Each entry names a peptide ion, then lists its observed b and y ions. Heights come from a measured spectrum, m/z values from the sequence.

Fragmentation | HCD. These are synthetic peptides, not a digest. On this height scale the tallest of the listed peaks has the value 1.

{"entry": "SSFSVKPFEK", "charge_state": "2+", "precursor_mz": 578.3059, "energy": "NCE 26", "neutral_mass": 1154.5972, "mz_array": [491.274, 834.472, 520.277, 648.372, 534.790, 981.540, 747.440, 147.113, 175.071, 1009.499, 417.740, 409.172, 322.140, 276.155, 880.456, 508.240, 636.335, 423.224, 733.388, 374.224], "intensity_array": [1.00, 0.68, 0.51, 0.45, 0.36, 0.30, 0.29, 0.25, 0.20, 0.20, 0.16, 0.12, 0.09, 0.08, 0.07, 0.06, 0.02, 0.02, 0.02, 0.01], "ann": ["y8++", "y7", "y4", "y5", "y9++", "y8", "y6", "y1", "b2", "b9", "y7++", "b4", "b3", "y2", "b8", "b5", "b6", "y3", "b7", "y6++"]}

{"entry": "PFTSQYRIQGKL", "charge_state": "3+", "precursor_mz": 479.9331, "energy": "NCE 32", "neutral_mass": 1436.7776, "mz_array": [597.336, 670.870, 132.102, 245.128, 546.812, 653.849, 317.218, 1092.616, 503.296, 260.197, 440.719, 1005.584, 589.801, 346.176, 561.291, 445.277, 714.462, 1193.664, 558.361, 497.261, 439.266, 993.515, 880.431, 433.208], "intensity_array": [1.00, 0.80, 0.52, 0.39, 0.32, 0.23, 0.21, 0.21, 0.14, 0.13, 0.13, 0.13, 0.12, 0.11, 0.11, 0.08, 0.07, 0.07, 0.05, 0.04, 0.03, 0.02, 0.02, 0.02], "ann": ["y10++", "y11++", "y1", "b2", "y9++", "b11++", "y3", "y9", "y8++", "y2", "b7++", "y8", "b10++", "b3", "b9++", "y4", "y6", "y10", "y5", "b8++", "y7++", "b8", "b7", "b4"]}

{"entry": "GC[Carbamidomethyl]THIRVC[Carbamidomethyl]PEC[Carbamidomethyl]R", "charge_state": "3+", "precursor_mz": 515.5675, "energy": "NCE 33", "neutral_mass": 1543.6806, "mz_array": [664.322, 613.798, 545.268, 488.726, 561.245, 335.150, 218.059, 492.729, 363.179, 605.776, 721.276, 175.119, 820.344, 456.166, 281.126, 541.255, 569.250, 412.713, 464.192, 744.337, 984.450, 361.141, 824.420, 725.351, 319.107, 685.792], "intensity_array": [1.00, 0.61, 0.50, 0.24, 0.22, 0.18, 0.12, 0.07, 0.06, 0.06, 0.05, 0.05, 0.05, 0.05, 0.04, 0.03, 0.02, 0.02, 0.01, 0.01, 0.01, 0.01, 0.01, 0.01, 0.01, 0.01], "ann": ["y10++", "y9++", "y8++", "y7++", "y4", "y2", "b2", "b8++", "b6++", "b10++", "y5", "y1", "y6", "b4", "y4++", "b9++", "b5", "b7++", "y3", "y11++", "b8", "y5++", "b7", "b6", "b3", "b11++"]}

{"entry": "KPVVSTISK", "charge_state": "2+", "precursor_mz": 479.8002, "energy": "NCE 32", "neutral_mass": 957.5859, "mz_array": [830.498, 415.753, 634.377, 234.145, 733.445, 535.309, 147.113, 725.456, 812.488, 612.372, 226.155, 448.277, 325.223, 424.292, 347.229, 406.747, 511.324, 256.166], "intensity_array": [1.00, 0.50, 0.42, 0.38, 0.33, 0.23, 0.18, 0.12, 0.11, 0.10, 0.10, 0.08, 0.08, 0.06, 0.06, 0.03, 0.02, 0.01], "ann": ["y8", "y8++", "y6", "y2", "y7", "y5", "y1", "b7", "b8", "b6", "b2", "y4", "b3", "b4", "y3", "b8++", "b5", "b5++"]}

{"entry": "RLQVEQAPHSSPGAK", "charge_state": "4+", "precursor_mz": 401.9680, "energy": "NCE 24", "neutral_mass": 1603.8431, "mz_array": [398.251, 270.192, 390.704, 497.319, 780.400, 554.773, 604.307, 490.251, 199.629, 342.177, 426.222, 372.224, 683.347, 851.437, 147.113, 459.256, 626.362, 218.150, 979.496, 403.207, 275.171, 249.163, 313.685, 186.616], "intensity_array": [1.00, 0.49, 0.47, 0.41, 0.36, 0.31, 0.29, 0.25, 0.17, 0.17, 0.16, 0.11, 0.09, 0.08, 0.08, 0.06, 0.05, 0.02, 0.02, 0.02, 0.02, 0.01, 0.01, 0.01], "ann": ["b3", "b2", "y8++", "b4", "y8", "y11++", "y12++", "y10++", "b3++", "y7++", "y9++", "y4", "y7", "y9", "y1", "y5", "b5", "y2", "y10", "y12+++", "y3", "b4++", "b5++", "y4++"]}

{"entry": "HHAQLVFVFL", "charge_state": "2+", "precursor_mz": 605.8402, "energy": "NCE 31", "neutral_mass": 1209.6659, "mz_array": [833.442, 279.170, 686.373, 932.510, 417.224, 343.690, 587.305, 275.125, 466.759, 474.221, 294.156, 132.102, 1079.578, 346.162, 378.239], "intensity_array": [1.00, 0.76, 0.72, 0.71, 0.53, 0.30, 0.24, 0.12, 0.11, 0.10, 0.09, 0.07, 0.06, 0.04, 0.02], "ann": ["b7", "y2", "b6", "b8", "b7++", "b6++", "b5", "b2", "b8++", "b4", "b5++", "y1", "b9", "b3", "y3"]}

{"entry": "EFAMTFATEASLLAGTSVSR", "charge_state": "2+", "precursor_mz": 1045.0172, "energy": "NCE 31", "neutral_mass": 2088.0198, "mz_array": [1291.685, 606.321, 677.358, 1061.595, 990.558, 790.442, 348.155, 1362.722, 1190.638, 1509.791, 277.118, 903.526, 1610.838, 262.151, 175.119, 448.251, 549.299, 479.196, 798.349, 580.244, 361.219, 727.312], "intensity_array": [1.00, 0.95, 0.95, 0.92, 0.87, 0.82, 0.76, 0.75, 0.65, 0.43, 0.41, 0.33, 0.25, 0.23, 0.22, 0.18, 0.15, 0.08, 0.07, 0.07, 0.06, 0.05], "ann": ["y13", "y6", "y7", "y11", "y10", "y8", "b3", "y14", "y12", "y15", "b2", "y9", "y16", "y2", "y1", "y4", "y5", "b4", "b7", "b5", "y3", "b6"]}

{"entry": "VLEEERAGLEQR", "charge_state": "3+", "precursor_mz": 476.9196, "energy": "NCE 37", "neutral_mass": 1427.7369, "mz_array": [608.799, 665.341, 303.178, 479.757, 544.278, 673.363, 175.119, 602.326, 600.288, 415.236, 213.160, 432.220, 545.304, 471.245, 414.217, 756.389], "intensity_array": [1.00, 0.72, 0.46, 0.37, 0.27, 0.23, 0.21, 0.18, 0.15, 0.14, 0.11, 0.06, 0.04, 0.03, 0.01, 0.01], "ann": ["y10++", "y11++", "y2", "y8++", "y9++", "y6", "y1", "y5", "b5", "y7++", "b2", "y3", "y4", "b4", "b7++", "b6"]}

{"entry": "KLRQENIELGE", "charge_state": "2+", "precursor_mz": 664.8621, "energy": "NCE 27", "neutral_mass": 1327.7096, "mz_array": [562.825, 506.283, 591.336, 1011.558, 205.082, 441.761, 318.166, 882.516, 148.060, 1124.642, 769.432, 447.209, 385.219, 803.378, 1181.664, 1087.538, 655.389, 1200.622, 398.287, 560.293], "intensity_array": [1.00, 0.88, 0.33, 0.33, 0.22, 0.20, 0.19, 0.16, 0.12, 0.07, 0.06, 0.05, 0.05, 0.03, 0.03, 0.02, 0.02, 0.02, 0.02, 0.02], "ann": ["b9++", "b8++", "b10++", "b8", "y2", "b7++", "y3", "b7", "y1", "b9", "b6", "y4", "b6++", "y7", "b10", "y9", "b5", "y10", "b3", "y5"]}

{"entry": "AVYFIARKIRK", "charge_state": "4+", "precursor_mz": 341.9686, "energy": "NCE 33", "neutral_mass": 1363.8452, "mz_array": [516.345, 442.811, 386.269, 597.877, 147.113, 171.113, 416.298, 544.393, 234.170], "intensity_array": [1.00, 0.68, 0.21, 0.13, 0.13, 0.09, 0.08, 0.07, 0.02], "ann": ["y8++", "y7++", "y6++", "y9++", "y1", "b2", "y3", "y4", "y5+++"]}

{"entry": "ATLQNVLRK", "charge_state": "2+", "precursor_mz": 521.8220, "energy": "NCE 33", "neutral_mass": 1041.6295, "mz_array": [147.113, 757.468, 629.409, 870.552, 435.780, 740.430, 173.092, 515.366, 303.214, 416.298, 379.238], "intensity_array": [1.00, 0.81, 0.61, 0.45, 0.32, 0.26, 0.22, 0.18, 0.16, 0.16, 0.12], "ann": ["y1", "y6", "y5", "y7", "y7++", "b7", "b2", "y4", "y2", "y3", "y6++"]}